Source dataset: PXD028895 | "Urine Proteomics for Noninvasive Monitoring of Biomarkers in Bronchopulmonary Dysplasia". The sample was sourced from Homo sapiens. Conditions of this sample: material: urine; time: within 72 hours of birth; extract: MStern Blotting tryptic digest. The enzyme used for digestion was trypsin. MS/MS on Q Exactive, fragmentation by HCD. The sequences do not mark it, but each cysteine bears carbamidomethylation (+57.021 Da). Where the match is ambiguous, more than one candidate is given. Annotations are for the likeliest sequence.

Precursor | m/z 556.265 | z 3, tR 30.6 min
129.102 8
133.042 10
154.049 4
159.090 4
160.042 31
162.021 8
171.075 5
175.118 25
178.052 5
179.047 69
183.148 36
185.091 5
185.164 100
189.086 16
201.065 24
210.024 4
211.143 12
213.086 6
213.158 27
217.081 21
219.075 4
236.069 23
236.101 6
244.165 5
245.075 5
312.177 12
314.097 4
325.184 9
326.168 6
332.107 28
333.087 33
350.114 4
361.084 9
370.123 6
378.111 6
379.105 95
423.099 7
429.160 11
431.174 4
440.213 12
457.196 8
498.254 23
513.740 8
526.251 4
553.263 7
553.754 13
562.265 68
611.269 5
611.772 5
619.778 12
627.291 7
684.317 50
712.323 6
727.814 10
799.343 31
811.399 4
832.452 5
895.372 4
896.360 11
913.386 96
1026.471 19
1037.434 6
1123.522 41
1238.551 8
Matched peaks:
175.118,y1+
312.177,y2+
498.254,y3+
627.291,y4+
684.317,y5+
799.343,y6+
913.386,y7+
457.196,y7++
1026.471,y8+
513.740,y8++
1123.522,y9+
562.265,y9++
1238.551,y10+
619.778,y10++
727.814,y12++
213.158,b2+
895.372,y7-H2O+
896.360,y7-NH3+
553.263,y9-H2O++
553.754,y9-NH3++
611.269,y10-NH3++
526.251,b5-H2O+
185.164,a2+
183.148,PI-CO internal
185.091,DP-CO internal
189.086,SE-CO internal
211.143,PI internal
213.086,DP internal
217.081,SE internal
245.075,ED internal
314.097,SED-H2O internal
325.184,PIN internal
326.168,DPI internal
332.107,SED internal
429.160,SEDP internal
431.174,VSED internal
440.213,DPIN internal
159.090,imm W
611.772,y10-NH3++ 13C
ID: LVSEDPINDGEWHR 99%
Calculated monoisotopic mass: 1665.7747 Da; Explained intensity: 67%; Protein match: Basement membrane-specific heparan sulfate proteoglycan core protein (HSPG2, P98160); Position in protein: 4282-4295; Organism: Homo sapiens; Measured neutral mass: 1665.773 Da; Stretches of unproven order: L1-V2, S3-E4